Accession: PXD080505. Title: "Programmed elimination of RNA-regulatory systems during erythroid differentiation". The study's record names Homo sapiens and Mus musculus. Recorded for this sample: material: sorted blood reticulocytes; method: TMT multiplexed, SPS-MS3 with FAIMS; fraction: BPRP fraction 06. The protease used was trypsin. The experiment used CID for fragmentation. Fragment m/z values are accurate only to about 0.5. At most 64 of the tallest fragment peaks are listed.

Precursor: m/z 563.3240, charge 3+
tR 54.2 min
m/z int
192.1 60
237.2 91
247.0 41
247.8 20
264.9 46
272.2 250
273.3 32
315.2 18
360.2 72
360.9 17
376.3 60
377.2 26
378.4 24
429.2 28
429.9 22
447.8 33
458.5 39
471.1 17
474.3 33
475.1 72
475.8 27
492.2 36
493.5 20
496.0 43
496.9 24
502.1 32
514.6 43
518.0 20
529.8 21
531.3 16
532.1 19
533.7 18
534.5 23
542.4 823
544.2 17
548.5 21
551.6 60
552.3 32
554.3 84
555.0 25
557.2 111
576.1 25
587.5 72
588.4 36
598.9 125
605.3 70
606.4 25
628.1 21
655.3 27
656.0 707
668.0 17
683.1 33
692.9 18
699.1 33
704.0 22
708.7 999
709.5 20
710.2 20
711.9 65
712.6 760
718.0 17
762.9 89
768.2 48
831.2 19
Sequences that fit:
* YTINIPEDLK(tmt)PR: 0.99
Modifications: a TMT 6/10/11-plex tag on K10
Elemental formula: C74[13C]4H127N18[15N]O22
Calculated mass: 1686.9508 Da
Intensity explained: 72%
Bonds covered: 6 of 11
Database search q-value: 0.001
Precursor neutral mass: 1686.950 Da
Order taken from the database: P6-K10, P11-R12
Ions assigned:
708.7 → b10 2+
542.4 → y7 2+
712.6 → y10 2+
656.0 → y9 2+
272.2 → y2
598.9 → y8 2+
557.2 → parent-H2O 3+
237.2 → a2
762.9 → y11 2+
360.2 → b3-H2O
605.3 → b5
492.2 → b4
606.4 → b5 iso1